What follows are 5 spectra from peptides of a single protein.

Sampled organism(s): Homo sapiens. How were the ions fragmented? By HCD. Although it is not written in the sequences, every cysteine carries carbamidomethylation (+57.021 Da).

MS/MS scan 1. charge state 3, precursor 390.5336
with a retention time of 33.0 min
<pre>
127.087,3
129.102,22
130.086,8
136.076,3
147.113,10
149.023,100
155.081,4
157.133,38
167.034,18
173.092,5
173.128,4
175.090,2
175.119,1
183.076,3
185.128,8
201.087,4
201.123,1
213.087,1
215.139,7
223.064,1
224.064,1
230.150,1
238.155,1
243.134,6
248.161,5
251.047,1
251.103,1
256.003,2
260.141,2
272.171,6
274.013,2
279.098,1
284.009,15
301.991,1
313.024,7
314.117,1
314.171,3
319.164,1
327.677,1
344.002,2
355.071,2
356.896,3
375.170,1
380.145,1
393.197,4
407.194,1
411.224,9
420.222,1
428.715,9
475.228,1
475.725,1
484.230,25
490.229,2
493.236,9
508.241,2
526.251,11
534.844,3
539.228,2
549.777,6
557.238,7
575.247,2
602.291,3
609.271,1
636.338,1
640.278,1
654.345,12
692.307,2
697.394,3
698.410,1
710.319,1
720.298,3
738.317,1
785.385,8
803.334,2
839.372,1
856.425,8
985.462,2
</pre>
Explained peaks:
y1 +K: 147.113
y2 +T: 248.161
y3 +Y: 411.224
y4 +D: 526.251
y5 +K: 654.345
y5^2: 327.677
y6 +M: 785.385
y6^2: 393.197
y7 +A: 856.425
y7^2: 428.715
y8 +E: 985.462
y8^2: 493.236
y9^2 +L: 549.777
b2 +AL: 185.128
b3 +E: 314.171
y1-H2O: 129.102
y1-NH3: 130.086
y2-H2O: 230.150
y4-H2O: 508.241
y5-H2O: 636.338
y5-NH3^2: 319.164
y8-H2O^2: 484.230
a2: 157.133
EA-CO internal: 173.092
EA-H2O internal: 183.076
EA internal: 201.087
LE-CO internal: 215.139
LE internal: 243.134
DY-CO internal: 251.103
MK internal: 260.141
DY internal: 279.098
MKD internal: 375.170
DYT internal: 380.145
KDY internal: 407.194
immonium Y: 136.076
Ranking:
1. ALEAMKDYTK - 99%

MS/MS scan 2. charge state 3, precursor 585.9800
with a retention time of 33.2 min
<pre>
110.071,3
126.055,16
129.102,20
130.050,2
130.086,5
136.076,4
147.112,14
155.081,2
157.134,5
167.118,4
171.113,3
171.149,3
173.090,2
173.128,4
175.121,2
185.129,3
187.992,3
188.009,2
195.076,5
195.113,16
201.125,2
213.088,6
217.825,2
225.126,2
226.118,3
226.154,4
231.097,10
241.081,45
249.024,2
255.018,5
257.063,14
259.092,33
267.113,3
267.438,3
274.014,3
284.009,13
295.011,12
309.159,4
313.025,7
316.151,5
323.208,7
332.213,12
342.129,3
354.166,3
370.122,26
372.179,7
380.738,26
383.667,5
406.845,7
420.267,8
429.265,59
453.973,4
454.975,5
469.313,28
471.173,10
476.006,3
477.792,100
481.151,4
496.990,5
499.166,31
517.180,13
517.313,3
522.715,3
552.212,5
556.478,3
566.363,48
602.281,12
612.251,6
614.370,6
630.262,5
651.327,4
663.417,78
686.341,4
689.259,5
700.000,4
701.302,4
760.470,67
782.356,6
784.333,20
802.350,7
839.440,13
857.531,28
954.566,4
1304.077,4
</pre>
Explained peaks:
y1 +K: 147.112
y4 +PPK: 469.313
y5 +P: 566.363
y6 +P: 663.417
y6^2: 332.213
y7 +P: 760.470
y7^2: 380.738
y8 +P: 857.531
y8^2: 429.265
y9 +P: 954.566
y9^2: 477.792
b2 +EE: 259.092
b4 +EE: 517.180
b5 +I: 630.262
b6 +A: 701.302
b7 +T: 802.350
y1-H2O: 129.102
y1-NH3: 130.086
b2-H2O: 241.081
b3-H2O: 370.122
b4-H2O: 499.166
b5-H2O: 612.251
b7-H2O: 784.333
a2: 231.097
AT-H2O internal: 155.081
IA-CO internal: 157.134
PP-CO internal: 167.118
AT internal: 173.090
IA internal: 185.129
PP internal: 195.113
PK internal: 226.154
PPK internal: 323.208
EEI-H2O internal: 354.166
EEI internal: 372.179
PPPPK internal: 517.313
Ranking:
1. EEEEIATPPPPPPPKK - 90%

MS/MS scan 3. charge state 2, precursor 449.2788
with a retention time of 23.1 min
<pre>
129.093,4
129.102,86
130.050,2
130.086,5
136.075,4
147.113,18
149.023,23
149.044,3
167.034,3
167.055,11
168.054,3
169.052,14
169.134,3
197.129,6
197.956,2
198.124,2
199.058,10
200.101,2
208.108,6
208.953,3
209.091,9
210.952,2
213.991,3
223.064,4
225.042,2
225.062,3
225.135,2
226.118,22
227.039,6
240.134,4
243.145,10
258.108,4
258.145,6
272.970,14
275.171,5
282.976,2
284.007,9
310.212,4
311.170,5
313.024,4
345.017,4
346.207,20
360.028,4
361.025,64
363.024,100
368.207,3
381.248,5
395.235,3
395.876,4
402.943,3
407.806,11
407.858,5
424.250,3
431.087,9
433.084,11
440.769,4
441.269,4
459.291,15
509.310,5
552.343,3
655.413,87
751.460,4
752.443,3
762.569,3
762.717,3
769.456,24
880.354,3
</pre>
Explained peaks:
y1 +K: 147.113
y2 +Q: 275.171
y3 +A: 346.207
y4 +I: 459.291
y6 +PV: 655.413
y7 +N: 769.456
b2 +KN: 243.145
b5 +PVI: 552.343
y1-H2O: 129.102
y1-NH3: 130.086
y2-NH3: 258.145
b2-H2O: 225.135
b2-NH3: 226.118
precursor-NH3^2: 440.769
PVI internal: 310.212
NPV internal: 311.170
PVIA internal: 381.248
PVIAQ internal: 509.310
precursor-NH3^2 13C: 441.269
Ranking:
1. KNPVIAQK - 99%

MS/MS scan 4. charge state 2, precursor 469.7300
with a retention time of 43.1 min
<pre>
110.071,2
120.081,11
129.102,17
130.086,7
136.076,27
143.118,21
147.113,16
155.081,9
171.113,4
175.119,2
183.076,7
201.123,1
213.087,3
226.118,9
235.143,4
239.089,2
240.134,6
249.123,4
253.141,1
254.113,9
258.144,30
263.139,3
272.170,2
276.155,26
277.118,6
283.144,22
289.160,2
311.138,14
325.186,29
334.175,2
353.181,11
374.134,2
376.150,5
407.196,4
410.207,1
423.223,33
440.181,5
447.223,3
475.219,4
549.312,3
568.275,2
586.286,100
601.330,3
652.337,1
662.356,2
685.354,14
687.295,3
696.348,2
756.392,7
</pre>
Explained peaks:
y1 +K: 147.113
y2 +E: 276.155
y3 +F: 423.223
y4 +Y: 586.286
y5 +V: 685.354
y6 +A: 756.392
b2 +(-17.03)-QA: 183.076
b3 +A: 254.113
b4 +V: 353.181
y1-H2O: 129.102
y1-NH3: 130.086
y2-H2O: 258.144
y4-H2O: 568.275
y5-H2O^2: 334.175
a2: 155.081
a3: 226.118
a4: 325.186
AV-CO internal: 143.118
AV internal: 171.113
VY-CO internal: 235.143
FE-CO internal: 249.123
VY internal: 263.139
FE internal: 277.118
YF-CO internal: 283.144
YF internal: 311.138
VYF internal: 410.207
YFE internal: 440.181
immonium F: 120.081
immonium Y: 136.076
Ranking:
1. (-17.03)-QAAVYFEK - 90%

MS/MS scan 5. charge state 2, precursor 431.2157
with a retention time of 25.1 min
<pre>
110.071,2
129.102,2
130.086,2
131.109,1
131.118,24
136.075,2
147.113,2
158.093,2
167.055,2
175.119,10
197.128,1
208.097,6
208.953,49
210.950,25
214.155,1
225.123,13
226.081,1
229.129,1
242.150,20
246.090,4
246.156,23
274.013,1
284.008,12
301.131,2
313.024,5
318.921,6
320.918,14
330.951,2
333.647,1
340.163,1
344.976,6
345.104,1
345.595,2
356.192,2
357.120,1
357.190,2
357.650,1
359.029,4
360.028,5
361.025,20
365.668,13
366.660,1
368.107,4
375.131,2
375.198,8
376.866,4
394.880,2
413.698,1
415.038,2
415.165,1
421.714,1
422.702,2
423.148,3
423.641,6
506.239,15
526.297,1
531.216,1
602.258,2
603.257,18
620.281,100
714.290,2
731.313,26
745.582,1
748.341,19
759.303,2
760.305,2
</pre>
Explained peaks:
y1 +R: 175.119
y2 +A: 246.156
y3 +E: 375.198
y4 +M: 506.239
y5 +N: 620.281
y6 +Q: 748.341
b2 +LQ: 242.150
b3 +N: 356.192
y1-NH3: 158.093
y2-NH3: 229.129
y3-H2O: 357.190
y5-NH3: 603.257
y6-NH3: 731.313
y6-H2O^2: 365.668
b2-NH3: 225.123
a2: 214.155
precursor-NH3^2: 422.702
NM internal: 246.090
NME-H2O internal: 357.120
NME internal: 375.131
Ranking:
1. LQNMEAR - 99%

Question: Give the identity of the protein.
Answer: Stress-induced-phosphoprotein 1 (STIP1, P31948).

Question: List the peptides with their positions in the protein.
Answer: LQNMEAR (112-118), EEEEIATPPPPPPPKK (192-207), QAAVYFEK (265-272), ALEAMKDYTK (437-446), KNPVIAQK (523-530).

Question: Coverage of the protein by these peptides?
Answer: 49/543 residues (9%).